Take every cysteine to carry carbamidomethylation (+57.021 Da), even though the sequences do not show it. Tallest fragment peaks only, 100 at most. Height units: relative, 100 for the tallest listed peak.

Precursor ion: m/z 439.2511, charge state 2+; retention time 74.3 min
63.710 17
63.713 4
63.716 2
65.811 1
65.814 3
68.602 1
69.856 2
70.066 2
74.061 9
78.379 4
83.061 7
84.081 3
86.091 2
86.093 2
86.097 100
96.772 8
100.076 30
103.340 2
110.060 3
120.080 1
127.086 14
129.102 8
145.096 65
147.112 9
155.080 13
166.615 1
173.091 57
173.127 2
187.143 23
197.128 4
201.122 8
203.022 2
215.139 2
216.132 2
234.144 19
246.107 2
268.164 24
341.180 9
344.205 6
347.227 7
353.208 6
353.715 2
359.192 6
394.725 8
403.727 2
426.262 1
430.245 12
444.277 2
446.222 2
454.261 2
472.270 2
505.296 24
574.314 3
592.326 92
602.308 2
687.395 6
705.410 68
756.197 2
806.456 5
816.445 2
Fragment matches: 147.112 = y1; 234.144 = y2; 347.227 = y3; 505.296 = y5; 592.326 = y6; 705.410 = y7; 353.208 = y7^2; 806.456 = y8; 173.091 = b2; 129.102 = y1-H2O; 216.132 = y2-H2O; 574.314 = y6-H2O; 687.395 = y7-H2O; 344.205 = y7-H2O^2; 394.725 = y8-H2O^2; 155.080 = b2-H2O; 268.164 = b3-H2O; 145.096 = a2; 430.245 = precursor-H2O^2; 173.127 = int LS-CO; 187.143 = int TL-CO; 197.128 = int TL-H2O; 201.122 = int LS; 215.139 = int TL; 246.107 = int SGT; 359.192 = int TLSG; 74.061 = imm T; 84.081 = imm K-NH3; 86.097 = imm L/I
Sequence: ATLSGTISK - 0.99
Modified residues: none
Calculated mass: 876.4916 Da
Precursor error: -4.6 ppm
Explained intensity: 82%
Bonds covered: 7 of 8
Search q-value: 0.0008
Measured neutral mass: 876.488 Da

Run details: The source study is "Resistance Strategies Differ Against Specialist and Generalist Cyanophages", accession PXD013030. Sample conditions: organism: Synechococcus; treatment: cyanophage infection. Enzyme used for proteolysis: trypsin. Mass spectrometer Q Exactive, fragmentation HCD.